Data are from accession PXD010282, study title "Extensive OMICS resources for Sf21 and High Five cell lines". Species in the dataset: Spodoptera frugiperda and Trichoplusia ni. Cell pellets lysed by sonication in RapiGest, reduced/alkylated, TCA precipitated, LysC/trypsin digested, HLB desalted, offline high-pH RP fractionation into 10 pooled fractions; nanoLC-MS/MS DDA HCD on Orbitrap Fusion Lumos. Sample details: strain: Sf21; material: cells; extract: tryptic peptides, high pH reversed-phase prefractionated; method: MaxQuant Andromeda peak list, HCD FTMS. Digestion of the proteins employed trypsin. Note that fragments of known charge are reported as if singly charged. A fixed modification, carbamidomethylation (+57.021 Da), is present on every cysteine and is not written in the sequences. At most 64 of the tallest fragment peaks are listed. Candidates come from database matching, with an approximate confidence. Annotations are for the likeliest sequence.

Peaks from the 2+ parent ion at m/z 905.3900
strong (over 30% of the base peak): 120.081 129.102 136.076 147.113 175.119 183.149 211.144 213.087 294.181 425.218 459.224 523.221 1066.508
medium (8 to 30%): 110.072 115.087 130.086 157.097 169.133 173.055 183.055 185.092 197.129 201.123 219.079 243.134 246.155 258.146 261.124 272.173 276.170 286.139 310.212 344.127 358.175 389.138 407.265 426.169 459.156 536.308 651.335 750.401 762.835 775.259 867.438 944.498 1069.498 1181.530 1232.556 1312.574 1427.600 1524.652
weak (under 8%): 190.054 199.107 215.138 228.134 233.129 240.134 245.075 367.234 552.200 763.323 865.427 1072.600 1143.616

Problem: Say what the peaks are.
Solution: imm(F) = 120.081; y1-H2O = 129.102; y2 = 294.181; y1 = 147.113; y9 = 1066.508; y10 = 1181.530; int(PDMD) = 459.156; y1-NH3 = 130.086; y11 = 1312.574; y5 = 651.335; y4 = 536.308; y6 = 750.401; y13 = 1524.652; b3 = 286.139; y13^2 = 762.835; y12 = 1427.600; b2 = 173.055; a3 = 258.146; y3 = 407.265; int(PDM) = 344.127; y2-H2O = 276.170; y7 = 865.427

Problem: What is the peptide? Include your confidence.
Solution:
1) DGLPDMDSNDVDEIFK: 90%

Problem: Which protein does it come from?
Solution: LOW QUALITY PROTEIN: histone-lysine N-methyltransferase 2C (LOC118268575, A0A9R0EAN7, Spodoptera frugiperda), residues 1304 to 1319 (shared; other genes: 2).